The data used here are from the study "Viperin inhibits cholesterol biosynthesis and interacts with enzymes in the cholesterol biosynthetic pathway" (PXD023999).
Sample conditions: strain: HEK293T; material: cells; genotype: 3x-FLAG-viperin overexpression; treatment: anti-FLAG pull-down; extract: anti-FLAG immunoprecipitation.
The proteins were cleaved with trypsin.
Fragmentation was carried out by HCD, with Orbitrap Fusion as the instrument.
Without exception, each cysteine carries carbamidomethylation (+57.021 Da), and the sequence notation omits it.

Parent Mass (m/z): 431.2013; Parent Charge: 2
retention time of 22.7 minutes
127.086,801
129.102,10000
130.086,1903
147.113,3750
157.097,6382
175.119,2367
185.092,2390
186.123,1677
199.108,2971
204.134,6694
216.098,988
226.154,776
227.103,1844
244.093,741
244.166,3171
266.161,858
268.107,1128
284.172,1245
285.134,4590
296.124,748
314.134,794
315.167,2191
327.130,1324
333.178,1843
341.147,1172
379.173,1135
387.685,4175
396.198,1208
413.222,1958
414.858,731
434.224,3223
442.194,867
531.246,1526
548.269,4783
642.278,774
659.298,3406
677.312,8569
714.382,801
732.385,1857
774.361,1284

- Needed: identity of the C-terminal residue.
  Lysine, i.e. K.

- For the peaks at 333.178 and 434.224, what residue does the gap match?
  The observed gap, 101.046, agrees with the residue mass of threonine (T), 101.048.

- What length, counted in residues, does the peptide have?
  Peptide length = 8 residues.

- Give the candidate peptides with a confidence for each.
  1. SPENTEGK (99%)

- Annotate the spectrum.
  129.10 = y1-H2O; 130.09 = y1-NH3; 147.11 = y1; 157.10 = a2; 185.09 = b2; 186.12 = y2-H2O; 199.11 = int(PE-CO); 204.13 = y2; 216.10 = int(NT); 227.10 = int(PE); 244.09 = int(EN); 296.12 = b3-H2O; 314.13 = b3; 315.17 = y3-H2O; 333.18 = y3; 341.15 = int(PEN); 379.17 = y7-NH3++; 387.69 = y7++; 434.22 = y4; 442.19 = int(PENT); 531.25 = y5-NH3; 548.27 = y5; 659.30 = y6-H2O; 677.31 = y6; 774.36 = y7

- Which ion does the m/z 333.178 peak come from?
  You are looking at y3 at m/z 333.178, which corresponds to the last 3 residues (EGK), charge 1+.

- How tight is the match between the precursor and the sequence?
  The error is +0.5 ppm, given a calculated m/z of 431.2011.

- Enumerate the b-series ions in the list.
  b2 and b3.